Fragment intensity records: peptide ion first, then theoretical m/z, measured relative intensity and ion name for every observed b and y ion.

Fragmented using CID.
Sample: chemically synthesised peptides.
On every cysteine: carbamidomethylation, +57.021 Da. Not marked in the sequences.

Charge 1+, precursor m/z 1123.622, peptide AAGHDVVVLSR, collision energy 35
375.235	0.02 "y3";
452.189	0.07 "b5";
474.303	0.03 "y4";
551.257	0.20 "b6";
573.372	0.05 "y5";
650.326	0.34 "b7";
672.440	1.00 "y6";
749.394	0.37 "b8";
787.467	0.13 "y7";
862.478	0.30 "b9";
924.526	0.04 "y8";
949.510	0.15 "b10";
981.548	0.21 "y9";
1052.585	0.03 "y10"

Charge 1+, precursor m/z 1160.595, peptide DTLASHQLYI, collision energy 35
536.308	0.01 "y4";
625.294	0.09 "b6";
673.367	0.07 "y5";
753.353	0.45 "b7";
760.399	0.06 "y6";
831.436	0.05 "y7";
866.437	0.81 "b8";
944.520	0.03 "y8";
1029.500	1.00 "b9";
1045.568	0.10 "y9"

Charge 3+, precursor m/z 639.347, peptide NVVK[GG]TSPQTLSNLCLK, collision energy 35
214.119	0.08 "b2";
313.187	0.05 "b3";
420.228	0.02 "y3";
474.763	0.02 "y8(2+)";
484.762	0.02 "b8(2+)";
533.312	0.03 "y4";
535.285	0.02 "b9(2+)";
555.325	0.04 "b4";
587.318	0.08 "y10(2+)";
591.828	0.04 "b10(2+)";
630.834	0.10 "y11(2+)";
647.354	0.03 "y5";
656.373	0.02 "b5";
681.358	0.11 "y12(2+)";
734.387	0.12 "y6";
743.405	0.03 "b6";
748.907	0.02 "b13(2+)";
802.427	0.18 "y13(2+)";
828.922	0.01 "b14(2+)";
847.471	0.03 "y7";
851.961	1.00 "y14(2+)";
885.464	0.04 "b15(2+)";
948.518	0.03 "y8"

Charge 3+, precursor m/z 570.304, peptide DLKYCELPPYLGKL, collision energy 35
229.118	0.02 "b2";
317.218	0.01 "y3";
394.239	1.00 "y7(2+)";
405.179	0.04 "b6(2+)";
430.302	0.02 "y4";
450.781	0.02 "y8(2+)";
461.721	0.20 "b7(2+)";
510.247	0.10 "b8(2+)";
558.773	0.01 "b9(2+)";
640.305	0.02 "b10(2+)";
676.850	0.02 "y11(2+)";
690.419	0.11 "y6";
696.847	0.03 "b11(2+)";
725.358	0.02 "b12(2+)";
740.897	0.05 "y12(2+)";
787.471	0.38 "y7";
789.405	0.11 "b13(2+)";
809.350	0.13 "b6";
922.434	0.32 "b7"

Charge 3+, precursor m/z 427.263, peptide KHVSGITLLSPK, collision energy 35
147.113	0.02 "y1";
183.118	0.01 "b3(2+)";
222.644	0.03 "y4(2+)";
226.634	0.05 "b4(2+)";
244.166	0.11 "y2";
255.145	0.01 "b5(2+)";
266.161	0.03 "b2";
279.186	0.11 "y5(2+)";
311.687	0.38 "b6(2+)";
329.710	0.39 "y6(2+)";
331.198	0.44 "y3";
362.211	0.37 "b7(2+)";
365.230	0.09 "b3";
386.252	0.03 "y7(2+)";
418.753	0.55 "b8(2+)";
444.282	1.00 "y4";
452.262	0.05 "b4";
458.279	0.04 "y9(2+)";
475.295	0.29 "b9(2+)";
507.813	0.03 "y10(2+)";
509.283	0.09 "b5";
518.811	0.05 "b10(2+)";
557.366	0.54 "y5";
567.338	0.30 "b11(2+)";
576.343	0.08 "y11(2+)";
622.367	0.49 "b6";
658.413	0.61 "y6";
723.415	0.17 "b7";
828.519	0.02 "y8";
836.499	0.05 "b8"